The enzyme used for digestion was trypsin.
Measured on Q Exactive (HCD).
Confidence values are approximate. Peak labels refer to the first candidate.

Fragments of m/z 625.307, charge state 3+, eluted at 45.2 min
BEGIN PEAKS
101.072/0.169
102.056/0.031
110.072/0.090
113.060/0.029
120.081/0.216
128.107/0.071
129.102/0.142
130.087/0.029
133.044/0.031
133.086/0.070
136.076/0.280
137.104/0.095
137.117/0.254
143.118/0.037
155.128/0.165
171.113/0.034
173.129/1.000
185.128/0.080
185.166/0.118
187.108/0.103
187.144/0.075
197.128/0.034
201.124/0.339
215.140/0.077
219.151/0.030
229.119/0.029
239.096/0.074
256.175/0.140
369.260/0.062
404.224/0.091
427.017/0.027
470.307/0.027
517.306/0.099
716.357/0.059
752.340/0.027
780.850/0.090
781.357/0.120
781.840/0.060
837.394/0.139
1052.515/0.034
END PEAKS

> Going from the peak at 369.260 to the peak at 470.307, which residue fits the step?
The gap equals 101.047 and corresponds to threonine (T), which has a residue mass of 101.048.

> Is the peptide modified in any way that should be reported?
Yes, namely carbamidomethylation on C5, carbamidomethylation on C12 and a heavy SILAC label on K17.

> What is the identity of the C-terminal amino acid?
Lysine (K).

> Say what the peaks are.
155.128: y1
256.175: y2
369.260: y3
470.307: y4
1052.515: y9
752.340: y13^2
780.850: y14^2
837.394: y15^2
201.124: b2
137.117: y1-18
173.129: a2
143.118: int(IG-28)
171.113: int(IG)
187.144: int(LT-28)
197.128: int(LT-18)
215.140: int(LT)
110.072: imm(H)
120.081: imm(F)
133.044: imm(C(cam))
781.357: y14^2 13C

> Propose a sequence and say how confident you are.
TVIGC[Carbamidomethyl]SGFHGDC[Carbamidomethyl]LTLTK[Label:13C(6)15N(2)]
Confidence in the match: very strong, 99%